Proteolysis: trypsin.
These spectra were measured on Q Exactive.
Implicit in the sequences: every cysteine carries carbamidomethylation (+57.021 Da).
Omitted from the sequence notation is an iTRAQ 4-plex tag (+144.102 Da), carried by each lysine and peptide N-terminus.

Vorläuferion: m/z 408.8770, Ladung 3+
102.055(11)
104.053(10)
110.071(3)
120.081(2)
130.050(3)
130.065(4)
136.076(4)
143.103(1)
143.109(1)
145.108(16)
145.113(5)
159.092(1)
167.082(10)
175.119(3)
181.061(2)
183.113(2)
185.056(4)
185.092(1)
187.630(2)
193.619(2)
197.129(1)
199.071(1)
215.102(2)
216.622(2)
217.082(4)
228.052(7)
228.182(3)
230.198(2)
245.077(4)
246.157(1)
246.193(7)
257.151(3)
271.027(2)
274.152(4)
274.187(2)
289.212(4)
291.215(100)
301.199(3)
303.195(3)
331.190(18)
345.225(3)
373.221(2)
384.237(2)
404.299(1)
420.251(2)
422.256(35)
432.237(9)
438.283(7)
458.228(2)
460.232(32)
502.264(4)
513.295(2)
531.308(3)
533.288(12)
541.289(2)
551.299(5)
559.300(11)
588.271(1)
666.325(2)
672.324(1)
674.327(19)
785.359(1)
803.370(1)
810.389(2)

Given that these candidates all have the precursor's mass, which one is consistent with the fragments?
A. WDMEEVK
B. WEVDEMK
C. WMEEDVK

Choice B (WEVDEMK). Matched b and y ion counts: 2 for A, 9 for B and 2 for C.

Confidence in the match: near certain, 99%
Labelled peaks: Imm-E at 102.055, Imm-M at 104.053, cleaved tag at 145.108, Imm-W at 159.092, int. VD at 215.102, int. DE-CO at 217.082, int. DE at 245.077, y1-NH3 at 274.187, y1 at 291.215, a1 at 303.195, b1 at 331.190, y2 at 422.256, a2 at 432.237, b2 at 460.232, a3 at 531.308, y3-H2O at 533.288, b3-H2O at 541.289, y3 at 551.299, b3 at 559.300, y4 at 666.325, b4 at 674.327, b5-H2O at 785.359, b5 at 803.370